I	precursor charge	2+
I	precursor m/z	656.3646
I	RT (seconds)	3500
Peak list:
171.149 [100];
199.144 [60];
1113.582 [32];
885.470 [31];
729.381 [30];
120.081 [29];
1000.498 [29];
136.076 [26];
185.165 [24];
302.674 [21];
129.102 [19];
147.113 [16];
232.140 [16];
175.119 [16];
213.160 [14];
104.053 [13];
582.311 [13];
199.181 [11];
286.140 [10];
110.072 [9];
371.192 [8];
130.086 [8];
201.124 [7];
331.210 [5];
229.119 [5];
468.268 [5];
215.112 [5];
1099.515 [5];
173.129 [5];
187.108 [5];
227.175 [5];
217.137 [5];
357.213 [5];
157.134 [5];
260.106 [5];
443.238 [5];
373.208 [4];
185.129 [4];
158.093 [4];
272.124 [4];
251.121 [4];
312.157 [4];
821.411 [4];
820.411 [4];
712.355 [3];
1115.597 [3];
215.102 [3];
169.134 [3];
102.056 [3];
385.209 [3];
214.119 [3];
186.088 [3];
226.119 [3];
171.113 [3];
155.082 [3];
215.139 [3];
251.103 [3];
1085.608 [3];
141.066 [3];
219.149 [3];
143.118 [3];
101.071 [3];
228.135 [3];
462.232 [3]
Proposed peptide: VVLDGVFNHVGR
Certainty: almost certain
Alternatives: none
Molecular formula: C59H94N18O16
Precursor error: +3.9 ppm
Intensity explained: 66%
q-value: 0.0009
Measured neutral mass: 1310.715 Da
Explained peaks: imm(H) = 110.072; imm(F) = 120.081; y1-NH3 = 158.093; a2 = 171.149; y1 = 175.119; VL-CO internal = 185.165; b2 = 199.144; LD-CO internal = 201.124; VL internal = 213.160; y2-NH3 = 215.112; LD internal = 229.119; y2 = 232.140; DGV internal = 272.124; LDG internal = 286.140; y3 = 331.210; VLDG internal = 385.209; y8++ = 443.238; y4 = 468.268; y5 = 582.311; y6-NH3 = 712.355; y6 = 729.381; y8 = 885.470; y9 = 1000.498; y10 = 1113.582

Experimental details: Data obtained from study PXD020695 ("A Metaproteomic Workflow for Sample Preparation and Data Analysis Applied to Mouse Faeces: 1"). Methodological study of metaproteomics on mouse faeces, assessing sample preparation (with or without low speed centrifugation to remove debris) and data analysis strategies such as metagenome-derived versus single-organism databases and one- versus two-step searches. Metaproteome results are compared with metagenome taxonomy and function. The sample: organism: mouse gut metagenome; material: faeces. The peptides come from proteins digested with trypsin. Data were collected with HCD fragmentation on Q Exactive HF.